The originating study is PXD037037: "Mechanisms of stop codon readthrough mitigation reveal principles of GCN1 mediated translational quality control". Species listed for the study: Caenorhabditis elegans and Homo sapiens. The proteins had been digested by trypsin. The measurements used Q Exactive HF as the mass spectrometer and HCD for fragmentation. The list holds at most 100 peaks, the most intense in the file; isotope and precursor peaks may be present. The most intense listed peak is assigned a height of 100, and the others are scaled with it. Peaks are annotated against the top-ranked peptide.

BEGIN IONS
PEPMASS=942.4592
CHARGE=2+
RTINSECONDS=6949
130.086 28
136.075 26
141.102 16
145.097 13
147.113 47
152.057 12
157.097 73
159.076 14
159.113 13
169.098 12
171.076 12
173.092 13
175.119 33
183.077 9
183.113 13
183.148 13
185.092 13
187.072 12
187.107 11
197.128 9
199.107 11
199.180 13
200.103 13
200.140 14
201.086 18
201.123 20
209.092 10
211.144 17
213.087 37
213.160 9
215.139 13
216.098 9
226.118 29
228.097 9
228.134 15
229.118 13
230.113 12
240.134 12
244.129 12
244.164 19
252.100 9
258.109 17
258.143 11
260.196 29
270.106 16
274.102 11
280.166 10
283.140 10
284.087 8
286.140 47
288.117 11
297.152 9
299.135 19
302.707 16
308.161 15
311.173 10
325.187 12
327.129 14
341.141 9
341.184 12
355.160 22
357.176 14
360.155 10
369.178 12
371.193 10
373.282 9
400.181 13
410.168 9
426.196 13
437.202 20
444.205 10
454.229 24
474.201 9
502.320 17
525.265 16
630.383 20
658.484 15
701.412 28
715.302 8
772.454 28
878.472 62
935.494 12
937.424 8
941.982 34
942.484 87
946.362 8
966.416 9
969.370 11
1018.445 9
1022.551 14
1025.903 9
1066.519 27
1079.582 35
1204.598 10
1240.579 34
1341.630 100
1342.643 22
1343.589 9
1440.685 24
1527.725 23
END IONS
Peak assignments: -
Best match: none found